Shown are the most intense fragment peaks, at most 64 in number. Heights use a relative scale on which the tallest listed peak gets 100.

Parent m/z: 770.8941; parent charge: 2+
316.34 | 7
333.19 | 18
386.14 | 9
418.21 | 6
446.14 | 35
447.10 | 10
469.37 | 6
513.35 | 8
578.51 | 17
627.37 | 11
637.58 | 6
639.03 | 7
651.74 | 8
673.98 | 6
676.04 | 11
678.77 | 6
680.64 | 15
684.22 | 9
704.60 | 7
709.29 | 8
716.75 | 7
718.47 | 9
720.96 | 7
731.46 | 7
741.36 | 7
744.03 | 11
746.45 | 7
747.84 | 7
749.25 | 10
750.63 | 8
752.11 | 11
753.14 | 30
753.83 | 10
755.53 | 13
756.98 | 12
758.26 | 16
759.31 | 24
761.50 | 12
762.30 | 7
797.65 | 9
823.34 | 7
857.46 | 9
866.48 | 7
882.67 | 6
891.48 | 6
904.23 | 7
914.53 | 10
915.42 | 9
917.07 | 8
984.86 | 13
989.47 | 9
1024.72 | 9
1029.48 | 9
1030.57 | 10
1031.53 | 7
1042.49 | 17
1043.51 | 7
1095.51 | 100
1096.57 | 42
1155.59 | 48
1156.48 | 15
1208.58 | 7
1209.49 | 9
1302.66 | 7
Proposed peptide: QGFLPGSQVQIFGY
How sure: likely
Next best: none
Neutral mass: 1539.774 Da
Peaks accounted for: b3 at 333.19, y3 at 386.14, a4 at 418.21, b4 at 446.14, b4 iso1 at 447.10, y5 at 627.37, y6-NH3 at 709.29, b9 at 914.53, b10 at 1042.49, b10 iso1 at 1043.51, y10 at 1095.51, y10 iso1 at 1096.57, b11 at 1155.59, b11 iso1 at 1156.48, y11 at 1208.58, b12 at 1302.66

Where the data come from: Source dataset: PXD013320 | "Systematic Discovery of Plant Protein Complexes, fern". Source species: Ceratopteris richardii. Sample details: run type: fraction series; material: frond extract; extract: native extract, size exclusion chromatography. Digestion enzyme: trypsin. The spectra were recorded on Orbitrap Fusion. Fragments were measured at unit resolution, so match them within 0.5 m/z.